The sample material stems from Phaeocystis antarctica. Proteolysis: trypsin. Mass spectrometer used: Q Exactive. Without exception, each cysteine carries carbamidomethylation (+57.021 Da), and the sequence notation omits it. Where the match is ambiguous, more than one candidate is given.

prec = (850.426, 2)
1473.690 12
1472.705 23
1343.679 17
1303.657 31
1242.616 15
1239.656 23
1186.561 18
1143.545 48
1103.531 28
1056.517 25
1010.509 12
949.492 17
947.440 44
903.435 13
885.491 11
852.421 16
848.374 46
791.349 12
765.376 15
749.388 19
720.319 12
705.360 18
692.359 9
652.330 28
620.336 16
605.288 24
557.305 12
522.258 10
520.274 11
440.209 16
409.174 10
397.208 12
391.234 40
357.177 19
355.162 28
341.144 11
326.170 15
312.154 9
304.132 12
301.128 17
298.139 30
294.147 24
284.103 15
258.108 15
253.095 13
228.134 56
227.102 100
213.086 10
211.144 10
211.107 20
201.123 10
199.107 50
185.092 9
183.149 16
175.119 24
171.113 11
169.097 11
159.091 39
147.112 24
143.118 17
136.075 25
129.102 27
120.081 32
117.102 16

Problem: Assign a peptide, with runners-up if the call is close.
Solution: GLPEPEQSLGGLLDM(ox)K (90%)

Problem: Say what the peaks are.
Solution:
* 147.11 = y1
* 294.15 = y2
* 409.17 = y3
* 522.26 = y4
* 692.36 = y6
* 749.39 = y7
* 949.49 = y9
* 1303.66 = y12
* 652.33 = y12++
* 765.38 = y14++
* 171.11 = b2
* 397.21 = b4
* 129.10 = y1-H2O
* 1239.66 = y12-CH4SO
* 620.34 = y12-CH4SO++
* 605.29 = b6-H2O
* 143.12 = a2

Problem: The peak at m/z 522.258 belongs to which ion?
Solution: Identity of m/z 522.258: y4 - the last 4 residues (LDMK), charge 1+.

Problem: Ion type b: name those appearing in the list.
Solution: b2 and b4.

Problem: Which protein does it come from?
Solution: AAA ATPase AAA+ lid domain-containing protein (PANT1444_LOCUS8167, A0A7S0EFT2), residues 81 to 96.